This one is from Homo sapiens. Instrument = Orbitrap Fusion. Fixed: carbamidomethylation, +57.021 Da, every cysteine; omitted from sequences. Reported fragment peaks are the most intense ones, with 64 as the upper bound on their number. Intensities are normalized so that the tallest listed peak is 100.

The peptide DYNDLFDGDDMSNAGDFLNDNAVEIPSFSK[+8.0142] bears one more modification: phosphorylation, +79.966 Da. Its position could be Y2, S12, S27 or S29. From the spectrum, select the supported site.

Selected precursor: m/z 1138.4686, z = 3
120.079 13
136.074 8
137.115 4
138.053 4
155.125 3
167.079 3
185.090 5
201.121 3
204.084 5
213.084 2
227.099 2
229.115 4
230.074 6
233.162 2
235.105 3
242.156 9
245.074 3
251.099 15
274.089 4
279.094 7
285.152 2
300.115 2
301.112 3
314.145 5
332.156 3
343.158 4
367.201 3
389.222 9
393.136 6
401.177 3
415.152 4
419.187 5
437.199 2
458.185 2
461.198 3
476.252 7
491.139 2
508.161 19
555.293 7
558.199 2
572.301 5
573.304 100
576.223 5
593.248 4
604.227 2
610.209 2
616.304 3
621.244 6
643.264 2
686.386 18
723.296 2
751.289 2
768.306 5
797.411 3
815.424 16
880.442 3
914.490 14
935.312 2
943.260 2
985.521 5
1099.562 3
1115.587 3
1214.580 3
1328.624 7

There is a fit between b2 at 279.094, b4 at 508.161 and b5 at 621.244 and S12, and none between b2 at 279.094, b4 at 508.161 and b5 at 621.244 and Y2. The observation of y5 at 573.304, y6 at 686.386 and y7 at 815.424 is consistent with S12 and inconsistent with S27. What is seen for y5 at 573.304, y6 at 686.386 and y7 at 815.424 fits S12 and does not fit S29. The peptide is DYNDLFDGDDMS[+79.9663]NAGDFLNDNAVEIPSFSK[+8.0142]; the site is S12.

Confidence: 0.99
Annotation:
m/z 120.079: immonium F
m/z 136.074: immonium Y
m/z 137.115: y1-18
m/z 155.125: y1
m/z 167.079: internal-PS-18
m/z 185.090: internal-PS
m/z 201.121: internal-DL-28
m/z 229.115: internal-DL
m/z 230.074: internal-ND
m/z 235.105: internal-SF
m/z 242.156: y2
m/z 251.099: a2
m/z 279.094: b2
m/z 285.152: internal-NAV
m/z 301.112: internal-DNA
m/z 314.145: internal-PSF-18
m/z 332.156: internal-PSF
m/z 343.158: internal-NDL
m/z 389.222: y3
m/z 393.136: b3
m/z 415.152: internal-NDNA
m/z 419.187: internal-PSFS
m/z 476.252: y4
m/z 491.139: b4-17
m/z 508.161: b4
m/z 555.293: y5-18
m/z 573.304: y5
m/z 593.248: a5
m/z 604.227: b5-17
m/z 621.244: b5
m/z 686.386: y6
m/z 751.289: b6-17
m/z 768.306: b6
m/z 797.411: y7-18
m/z 815.424: y7
m/z 914.490: y8
m/z 985.521: y9
m/z 1099.562: y10
m/z 1214.580: y11
m/z 1328.624: y12